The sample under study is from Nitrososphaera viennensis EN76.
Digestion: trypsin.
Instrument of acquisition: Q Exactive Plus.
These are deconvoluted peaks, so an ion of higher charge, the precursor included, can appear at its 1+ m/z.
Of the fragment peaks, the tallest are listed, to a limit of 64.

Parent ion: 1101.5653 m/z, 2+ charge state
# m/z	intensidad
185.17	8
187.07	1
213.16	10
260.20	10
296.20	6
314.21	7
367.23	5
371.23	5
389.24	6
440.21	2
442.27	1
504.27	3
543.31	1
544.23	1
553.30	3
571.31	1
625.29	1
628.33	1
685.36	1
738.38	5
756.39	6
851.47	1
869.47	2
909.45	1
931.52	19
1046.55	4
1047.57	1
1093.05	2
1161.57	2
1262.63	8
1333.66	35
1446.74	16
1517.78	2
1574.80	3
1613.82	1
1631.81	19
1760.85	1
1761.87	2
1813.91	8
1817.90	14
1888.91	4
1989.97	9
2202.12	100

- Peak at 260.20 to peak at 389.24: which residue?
  Gap 129.04: glutamate (E), residue mass 129.04.

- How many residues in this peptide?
  22 amino acid residues.

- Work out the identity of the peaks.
  - prec, 2202.12
- y12, 1333.66
- y16, 1631.81
- y8, 931.52
- y13, 1446.74
- y18, 1817.90
- y2, 260.20
- b2, 213.16
- y20, 1989.97
- b19, 1813.91
- a2, 185.17
- y11, 1262.63
- b3, 314.21
- y3, 389.24
- b9, 756.39
- b3-H2O, 296.20
- b4-H2O, 367.23
- y3-H2O, 371.23
- b9-H2O, 738.38
- y19, 1888.91
- y9, 1046.55
- y15, 1574.80
- y4, 504.27
- b6-H2O, 553.30
- y10, 1161.57
- prec-NH3++, 1093.05
- y14, 1517.78
- b10, 869.47
- b8, 685.36
- b5, 442.27
- GE internal, 187.07
- y16-H2O, 1613.82
- b6, 571.31
- b10-H2O, 851.47
- a6, 543.31
- b7, 628.33
- y17, 1760.85
- y18++, 909.45

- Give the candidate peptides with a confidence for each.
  {"VLTAGEGGAIATDDSRLADELK": "confident"}

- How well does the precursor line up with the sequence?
  Error -0.7 ppm vs. calculated m/z 1101.5661.

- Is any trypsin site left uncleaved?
  1 left uncut: after R16.

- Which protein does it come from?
  Putative PLP-dependent glutamine-scyllo-inositol transaminase (NVIE_023850, A0A060HT36), residues 186 to 207.